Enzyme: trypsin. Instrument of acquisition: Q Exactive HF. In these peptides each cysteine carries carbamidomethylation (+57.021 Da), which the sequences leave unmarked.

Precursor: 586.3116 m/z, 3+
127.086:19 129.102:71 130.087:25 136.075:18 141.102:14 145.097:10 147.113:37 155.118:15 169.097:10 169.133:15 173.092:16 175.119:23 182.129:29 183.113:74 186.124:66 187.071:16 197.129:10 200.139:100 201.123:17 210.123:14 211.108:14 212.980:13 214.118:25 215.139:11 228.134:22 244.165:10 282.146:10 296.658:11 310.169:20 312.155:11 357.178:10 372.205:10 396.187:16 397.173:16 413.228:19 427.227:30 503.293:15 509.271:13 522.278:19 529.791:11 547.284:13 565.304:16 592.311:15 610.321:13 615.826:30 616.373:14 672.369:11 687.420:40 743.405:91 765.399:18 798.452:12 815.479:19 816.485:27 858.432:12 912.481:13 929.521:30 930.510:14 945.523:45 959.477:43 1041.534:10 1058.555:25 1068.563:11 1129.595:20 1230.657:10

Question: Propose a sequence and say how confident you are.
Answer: QVADLTAENQALRAEK (prob. 0.99)

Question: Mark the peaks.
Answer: 129.102 y(1)-18, 130.087 y(1)-17, 147.113 y(1), 200.139 a(2), 210.123 b(2)-18, 211.108 b(2)-17, 228.134 b(2), 282.146 b(3)-17, 396.187 b(4)-18, 397.173 b(4)-17, 503.293 y(4), 509.271 b(5)-18, 529.791 y(9)^2, 565.304 y(10)^2, 610.321 b(6)-18, 615.826 y(11)^2, 616.373 y(5), 672.369 y(12)^2, 687.420 y(6), 765.399 y(14)^2, 798.452 y(7)-17, 815.479 y(7), 912.481 y(8)-17, 929.521 y(8), 1041.534 y(9)-17, 1058.555 y(9), 1129.595 y(10), 1230.657 y(11)

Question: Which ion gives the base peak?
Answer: The peak at m/z 200.139 is the ion a(2), which here means the first 2 residues (QV), charge 1+, minus CO.